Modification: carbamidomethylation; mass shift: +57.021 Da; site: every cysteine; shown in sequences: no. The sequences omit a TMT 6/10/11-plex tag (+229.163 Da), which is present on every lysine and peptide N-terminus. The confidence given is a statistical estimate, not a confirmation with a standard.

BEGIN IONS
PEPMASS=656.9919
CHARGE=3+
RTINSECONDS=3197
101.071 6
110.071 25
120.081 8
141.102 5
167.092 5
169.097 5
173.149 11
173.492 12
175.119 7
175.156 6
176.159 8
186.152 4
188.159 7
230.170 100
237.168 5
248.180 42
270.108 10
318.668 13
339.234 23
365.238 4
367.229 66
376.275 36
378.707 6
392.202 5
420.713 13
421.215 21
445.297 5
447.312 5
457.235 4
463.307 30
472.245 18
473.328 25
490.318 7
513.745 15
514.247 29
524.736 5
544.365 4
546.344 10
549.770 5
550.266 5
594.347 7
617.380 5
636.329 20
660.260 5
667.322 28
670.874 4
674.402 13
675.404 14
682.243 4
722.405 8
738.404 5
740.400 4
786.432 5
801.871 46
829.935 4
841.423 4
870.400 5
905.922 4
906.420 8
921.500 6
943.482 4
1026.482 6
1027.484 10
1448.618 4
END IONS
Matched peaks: -
Best hit: none found
Measured neutral mass: 1967.954 Da

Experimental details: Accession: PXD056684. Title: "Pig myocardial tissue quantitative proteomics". The sample derives from Sus scrofa domesticus. The sample: strain: Large White; material: myocardial tissue. enzyme=trypsin. Mass spectrometer Orbitrap Fusion, fragmentation HCD.